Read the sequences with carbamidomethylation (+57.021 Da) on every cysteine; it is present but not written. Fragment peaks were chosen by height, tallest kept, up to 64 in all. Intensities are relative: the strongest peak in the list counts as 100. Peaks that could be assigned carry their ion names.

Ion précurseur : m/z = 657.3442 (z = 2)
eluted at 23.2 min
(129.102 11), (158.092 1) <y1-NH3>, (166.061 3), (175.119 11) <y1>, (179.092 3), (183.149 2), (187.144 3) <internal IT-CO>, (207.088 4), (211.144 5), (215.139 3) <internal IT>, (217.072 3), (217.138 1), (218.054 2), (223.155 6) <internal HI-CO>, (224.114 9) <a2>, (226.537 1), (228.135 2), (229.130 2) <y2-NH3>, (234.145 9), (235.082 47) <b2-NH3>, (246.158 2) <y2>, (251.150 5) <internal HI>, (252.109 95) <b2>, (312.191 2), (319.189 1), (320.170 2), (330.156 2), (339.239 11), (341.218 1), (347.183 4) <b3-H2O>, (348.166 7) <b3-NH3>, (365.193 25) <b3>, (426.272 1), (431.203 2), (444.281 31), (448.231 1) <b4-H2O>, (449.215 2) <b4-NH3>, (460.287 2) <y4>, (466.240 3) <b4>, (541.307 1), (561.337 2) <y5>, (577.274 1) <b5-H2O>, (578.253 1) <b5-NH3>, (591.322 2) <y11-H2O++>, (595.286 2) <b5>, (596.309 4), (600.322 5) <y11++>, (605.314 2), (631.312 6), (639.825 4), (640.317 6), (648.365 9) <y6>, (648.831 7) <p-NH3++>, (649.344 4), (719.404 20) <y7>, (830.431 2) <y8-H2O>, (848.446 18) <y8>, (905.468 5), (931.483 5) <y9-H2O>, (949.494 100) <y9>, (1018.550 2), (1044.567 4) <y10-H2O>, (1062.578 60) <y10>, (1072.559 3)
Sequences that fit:
1. NHITEASTTLAR, probability 99%
PTMs: none | Formula: C54H92N18O20 | Monoisotopic mass: 1312.6735 Da | Backbone bonds with an ion: 10 of 11 | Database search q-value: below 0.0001 | Cleavage: one end was not made by the enzyme | Order taken from the database: T9-L10

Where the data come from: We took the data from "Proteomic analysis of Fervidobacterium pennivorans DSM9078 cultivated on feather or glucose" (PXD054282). Sampled organism(s): Fervidobacterium pennivorans DSM 9078. Recorded for this sample: strain: DSM 9078; genome: CP003260. The proteins were cleaved with trypsin. Measured on Orbitrap Exploris 480.